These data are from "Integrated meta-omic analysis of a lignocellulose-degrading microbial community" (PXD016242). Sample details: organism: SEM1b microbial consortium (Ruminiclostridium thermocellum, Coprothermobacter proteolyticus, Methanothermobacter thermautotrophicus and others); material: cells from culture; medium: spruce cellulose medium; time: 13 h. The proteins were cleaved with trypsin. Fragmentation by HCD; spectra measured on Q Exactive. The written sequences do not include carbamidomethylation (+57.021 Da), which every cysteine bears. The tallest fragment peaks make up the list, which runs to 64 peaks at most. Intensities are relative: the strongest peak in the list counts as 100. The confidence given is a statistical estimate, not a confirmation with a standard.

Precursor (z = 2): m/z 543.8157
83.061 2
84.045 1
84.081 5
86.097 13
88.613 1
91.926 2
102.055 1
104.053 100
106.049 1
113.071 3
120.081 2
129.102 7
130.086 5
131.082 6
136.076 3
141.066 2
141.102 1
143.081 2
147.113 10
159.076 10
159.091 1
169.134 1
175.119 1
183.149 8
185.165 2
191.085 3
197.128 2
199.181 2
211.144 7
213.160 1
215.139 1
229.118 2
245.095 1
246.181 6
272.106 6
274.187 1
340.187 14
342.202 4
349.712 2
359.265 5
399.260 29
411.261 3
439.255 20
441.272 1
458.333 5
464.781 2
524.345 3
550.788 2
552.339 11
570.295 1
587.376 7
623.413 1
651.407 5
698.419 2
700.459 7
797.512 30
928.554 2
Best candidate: ASMPLEVIVK
How sure: 0.99
Formula: C49H87N11O14S; Theoretical neutral mass: 1085.6155 Da; Precursor error: +1.3 ppm; Matched intensity: 88%
Peak annotations: {"y1": 147.113, "y2": 246.181, "y3": 359.265, "y4": 458.333, "y5": 587.376, "y6": 700.459, "y7": 797.512, "y7 2+": 399.260, "y8": 928.554, "y8 2+": 464.781, "b2": 159.076, "y1-H2O": 129.102, "y1-NH3": 130.086, "b2-H2O": 141.066, "b3-H2O": 272.106, "a2": 131.082, "internal PL-CO": 183.149, "internal VI-CO": 185.165, "internal PL": 211.144, "internal VI": 213.160, "internal EV": 229.118, "internal PLE": 340.187, "internal LEV": 342.202, "internal PLEV": 439.255, "internal EVIV": 441.272, "internal PLEVI": 552.339, "internal PLEVIV": 651.407, "Imm-E-H2O": 84.045, "Imm-K-NH3": 84.081, "Imm-L/I": 86.097, "Imm-E": 102.055, "Imm-M": 104.053}